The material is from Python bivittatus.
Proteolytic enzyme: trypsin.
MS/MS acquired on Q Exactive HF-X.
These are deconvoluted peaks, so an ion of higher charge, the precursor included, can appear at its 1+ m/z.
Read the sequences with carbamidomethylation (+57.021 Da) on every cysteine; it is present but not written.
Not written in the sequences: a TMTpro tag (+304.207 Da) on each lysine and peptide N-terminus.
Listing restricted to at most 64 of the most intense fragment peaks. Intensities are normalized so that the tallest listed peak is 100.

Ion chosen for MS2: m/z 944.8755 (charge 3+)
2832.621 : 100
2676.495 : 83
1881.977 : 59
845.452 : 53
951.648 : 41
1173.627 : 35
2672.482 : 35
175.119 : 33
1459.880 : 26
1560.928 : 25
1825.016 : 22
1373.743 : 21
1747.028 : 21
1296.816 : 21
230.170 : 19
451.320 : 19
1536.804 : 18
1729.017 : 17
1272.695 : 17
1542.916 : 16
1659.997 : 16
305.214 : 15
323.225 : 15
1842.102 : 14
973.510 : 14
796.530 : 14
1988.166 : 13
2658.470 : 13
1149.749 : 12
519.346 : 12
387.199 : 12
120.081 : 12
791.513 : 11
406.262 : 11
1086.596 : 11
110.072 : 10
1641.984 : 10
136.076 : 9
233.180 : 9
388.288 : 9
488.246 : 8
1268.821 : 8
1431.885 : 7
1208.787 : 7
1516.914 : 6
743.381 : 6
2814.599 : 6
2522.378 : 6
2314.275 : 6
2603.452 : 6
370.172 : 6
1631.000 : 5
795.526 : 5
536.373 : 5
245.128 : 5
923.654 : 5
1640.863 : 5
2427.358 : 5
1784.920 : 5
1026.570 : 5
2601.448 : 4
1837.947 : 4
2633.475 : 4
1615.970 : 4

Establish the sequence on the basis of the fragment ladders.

A precursor at m/z 944.8755 with charge 3+ means a neutral mass of 2831.605 Da.

y ions, from the C-terminus, starting at water plus a proton (19.018):
y1 175.119: +156.101 = R
y3 387.199: +212.080 = maybe D + P; order not shown
y4 488.246: +101.047 = T
y? 845.452: +357.206 = residues left unassigned
y? 973.510: +128.058 = Q
y? 1086.596: +113.086 = L/I
y? 1173.627: +87.031 = S
y? 1272.695: +99.068 = V
y? 1373.743: +101.048 = T
y? 1536.804: +163.061 = Y
y? 1784.920: +248.116 = maybe F + T; order not shown
y? 1881.977: +97.057 = P
y? 2314.275: +432.298 = K(+304.21)
y? 2427.358: +113.083 = L/I
Last y -> MH+ (whole peptide): 405.25 = T with the terminal +304.21

The b series goes from the N-terminus, and its starting value is a proton (1.007):
b1 406.262: +405.255 = T with the terminal +304.21
b2 519.346: +113.084 = L/I
b3 951.648: +432.302 = K(+304.21)
b5 1149.749: +198.101 = maybe P + T; order not shown
b6 1296.816: +147.067 = F
b7 1459.880: +163.064 = Y
b8 1560.928: +101.048 = T
b9 1659.997: +99.069 = V
b10 1747.028: +87.031 = S
b12 1988.166: +241.138 = maybe L/I + Q; order not shown

Joining the ladders at b 1149.749 and y 1784.920: 101.05 = T

Sequence with mass gaps: TLKPTFYTVSLQ[357.206 Da]T[212.080 Da]R. L stands for leucine or isoleucine, which have the same mass.

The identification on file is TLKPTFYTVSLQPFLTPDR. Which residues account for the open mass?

The gap of 357.206 is PFL, calculated 357.205.
The gap of 212.080 is PD, calculated 212.080.
Its calculated mass is 2831.608 Da, and the precursor gives 2831.605.

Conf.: 0.99
Interpreted peaks: {"120.081": "Imm-F", "136.076": "Imm-Y", "175.119": "y1", "245.128": "int. PF", "305.214": "intact tag", "370.172": "y3-NH3", "387.199": "y3", "406.262": "b1", "488.246": "y4", "519.346": "b2", "845.452": "y7", "923.654": "a3", "951.648": "b3", "973.510": "y8", "1086.596": "y9", "1149.749": "b5", "1173.627": "y10", "1268.821": "a6", "1272.695": "y11", "1296.816": "b6", "1373.743": "y12", "1431.885": "a7", "1459.880": "b7", "1536.804": "y13", "1542.916": "b8-H2O", "1560.928": "b8", "1641.984": "b9-H2O", "1659.997": "b9", "1729.017": "b10-H2O", "1747.028": "b10", "1784.920": "y15", "1842.102": "b11-H2O", "1881.977": "y16", "1988.166": "b12", "2314.275": "y17", "2427.358": "y18", "2832.621": "precursor"}